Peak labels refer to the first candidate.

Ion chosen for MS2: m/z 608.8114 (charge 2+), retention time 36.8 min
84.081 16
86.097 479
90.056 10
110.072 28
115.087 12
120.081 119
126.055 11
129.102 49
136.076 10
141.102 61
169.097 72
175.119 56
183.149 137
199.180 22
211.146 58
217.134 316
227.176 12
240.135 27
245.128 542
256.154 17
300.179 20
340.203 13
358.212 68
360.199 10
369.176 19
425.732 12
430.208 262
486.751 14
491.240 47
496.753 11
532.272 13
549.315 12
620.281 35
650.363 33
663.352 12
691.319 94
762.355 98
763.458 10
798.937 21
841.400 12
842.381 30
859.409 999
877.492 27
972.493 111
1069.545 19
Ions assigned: 86.097: L/I immonium | 120.081: F immonium | 141.102: internal PA-CO | 169.097: internal PA | 175.119: y1+ | 183.149: internal PI-CO | 211.146: internal PI | 217.134: a2+ | 240.135: internal PAA | 245.128: b2+ | 340.203: b3-H2O+ | 358.212: b3+ | 360.199: y3+ | 369.176: internal PAAE | 430.208: y8++ | 486.751: y9++ | 491.240: y4+ | 620.281: y5+ | 691.319: y6+ | 762.355: y7+ | 841.400: y8-H2O+ | 842.381: y8-NH3+ | 859.409: y8+ | 972.493: y9+ | 1069.545: y10+
Top candidate: FPIPAAEMNAR, probability 99%
Backbone bonds with an ion: 9 of 10
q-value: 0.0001
Protein match: Lipoprotein (MXAN_4747, Q1D364)
Position in protein: 436-446
Observed mass: 1215.608 Da

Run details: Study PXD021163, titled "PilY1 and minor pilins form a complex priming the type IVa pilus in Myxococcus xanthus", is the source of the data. The sample was sourced from Myxococcus xanthus DK 1622. The study asks how PilY1 and four minor pilins contribute to type IVa pilus extension in Myxococcus xanthus. Label-free proteomics was used on whole-cell extracts of cells grown on CTT agar and on pull-downs of tagged PilY1.3 or PilW3 against tagged GFP controls, to find interaction partners within the pilus machine. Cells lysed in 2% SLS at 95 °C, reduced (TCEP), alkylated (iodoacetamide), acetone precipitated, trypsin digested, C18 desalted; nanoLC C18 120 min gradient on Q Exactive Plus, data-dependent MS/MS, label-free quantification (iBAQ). Recorded for this sample: strain: DK1622 derivative. Protease used: trypsin.